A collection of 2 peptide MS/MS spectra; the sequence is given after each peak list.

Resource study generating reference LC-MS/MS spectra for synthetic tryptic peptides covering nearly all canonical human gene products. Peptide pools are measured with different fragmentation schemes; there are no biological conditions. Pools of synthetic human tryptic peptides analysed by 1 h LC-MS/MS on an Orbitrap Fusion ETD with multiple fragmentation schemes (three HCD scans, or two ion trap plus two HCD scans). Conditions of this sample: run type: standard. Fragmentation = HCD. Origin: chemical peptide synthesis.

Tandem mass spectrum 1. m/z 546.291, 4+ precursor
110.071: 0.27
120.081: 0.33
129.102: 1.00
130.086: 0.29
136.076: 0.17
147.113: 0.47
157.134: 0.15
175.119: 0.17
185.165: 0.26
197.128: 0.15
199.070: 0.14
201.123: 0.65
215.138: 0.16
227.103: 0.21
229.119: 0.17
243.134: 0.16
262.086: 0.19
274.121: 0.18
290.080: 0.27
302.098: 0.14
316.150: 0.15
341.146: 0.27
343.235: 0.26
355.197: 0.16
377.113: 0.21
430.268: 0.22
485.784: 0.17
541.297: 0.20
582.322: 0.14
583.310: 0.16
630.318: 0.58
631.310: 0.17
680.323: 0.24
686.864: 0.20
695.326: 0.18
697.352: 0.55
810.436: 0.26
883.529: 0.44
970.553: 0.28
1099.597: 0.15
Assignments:
129.102,y1-H2O
130.086,y1-NH3
147.113,y1
197.128,PV internal
201.123,a2
227.103,PE internal
229.119,b2
262.086,C[Carbamidomethyl]E-CO internal
274.121,LC[Carbamidomethyl] internal
290.080,C[Carbamidomethyl]E internal
341.146,PEN internal
343.235,y3
355.197,KPE internal
377.113,C[Carbamidomethyl]ES internal
430.268,y4
485.784,y9 2+
541.297,y10-H2O 2+
583.310,b5
630.318,y11 2+
680.323,b6-NH3
686.864,y12 2+
697.352,b6
810.436,b7
883.529,y8
970.553,y9
1099.597,y10
Proposed peptides:
#1 DLKPENILC[Carbamidomethyl]ESPEKVSPVK [99%]
Chemical formula: C95H160N24O32S; Calculated monoisotopic mass: 2181.1351 Da; Matched intensity: 75%; Measured neutral mass: 2181.135 Da; Order not fixed by the main ion series: D1-L2, K3-E5, P12-V15, P17-V18

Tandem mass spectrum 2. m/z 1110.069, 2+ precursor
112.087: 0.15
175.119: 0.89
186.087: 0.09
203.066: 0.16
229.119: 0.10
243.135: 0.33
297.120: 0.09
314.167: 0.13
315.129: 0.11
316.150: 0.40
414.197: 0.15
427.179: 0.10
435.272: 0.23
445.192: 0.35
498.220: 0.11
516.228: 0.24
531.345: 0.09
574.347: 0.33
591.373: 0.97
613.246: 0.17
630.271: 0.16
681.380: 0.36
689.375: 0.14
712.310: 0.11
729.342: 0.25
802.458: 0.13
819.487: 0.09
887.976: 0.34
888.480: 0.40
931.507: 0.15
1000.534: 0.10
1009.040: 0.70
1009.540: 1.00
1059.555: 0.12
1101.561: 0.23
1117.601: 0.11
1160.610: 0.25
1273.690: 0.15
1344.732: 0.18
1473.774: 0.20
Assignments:
112.087,immonium R-NH3
175.119,y1
186.087,AN internal
203.066,b2
229.119,DL internal
243.135,LE internal
297.120,EAN-H2O internal
315.129,EAN internal
316.150,b3
414.197,EANV internal
427.179,b4-H2O
445.192,b4
498.220,b5-H2O
516.228,b5
574.347,y4-NH3
591.373,y4
613.246,b6-NH3
630.271,b6
681.380,y11 2+
689.375,y5-NH3
712.310,b7-NH3
729.342,b7
802.458,y6-NH3
819.487,y6
887.976,y15 2+
888.480,y15 2+ isotope
931.507,y7-NH3
1000.534,y17-NH3 2+
1009.040,y17 2+
1009.540,y17 2+ isotope
1059.555,y8-NH3
1101.561,precursor-NH3 2+
1160.610,y9-NH3
1273.690,y10-NH3
1344.732,y11-NH3
1473.774,y12-NH3
Proposed peptides:
#1 SDLEANVEALTQEIDFLRR [99%]
Chemical formula: C95H155N27O34; Calculated monoisotopic mass: 2218.1230 Da; Matched intensity: 95%; Measured neutral mass: 2218.123 Da; Order not fixed by the main ion series: S1-D2, A9-E13, I14-D15, F16-R18